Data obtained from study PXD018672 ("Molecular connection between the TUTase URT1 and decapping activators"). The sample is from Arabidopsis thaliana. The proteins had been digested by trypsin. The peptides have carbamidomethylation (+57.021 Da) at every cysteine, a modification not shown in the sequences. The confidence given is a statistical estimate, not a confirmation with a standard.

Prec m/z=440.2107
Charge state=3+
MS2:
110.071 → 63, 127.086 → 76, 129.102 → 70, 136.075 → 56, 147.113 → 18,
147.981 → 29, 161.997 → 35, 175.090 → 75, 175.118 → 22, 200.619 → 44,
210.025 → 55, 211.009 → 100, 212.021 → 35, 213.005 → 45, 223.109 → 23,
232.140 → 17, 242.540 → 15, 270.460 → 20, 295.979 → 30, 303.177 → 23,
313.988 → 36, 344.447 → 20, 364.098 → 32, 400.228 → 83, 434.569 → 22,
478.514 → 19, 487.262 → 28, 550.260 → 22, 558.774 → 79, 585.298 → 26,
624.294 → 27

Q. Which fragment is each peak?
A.
y(1) +R 175.118
y(2) +G 232.140
y(3) +A 303.177
y(4) +P 400.228
y(4)^2 200.619
y(5) +S 487.262
y(10)^2 558.774
y(11)^2 +M 624.294
y(10)-17^2 550.260
a(2) 175.090

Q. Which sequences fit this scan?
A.
- AMSREEQSPAGR (99%)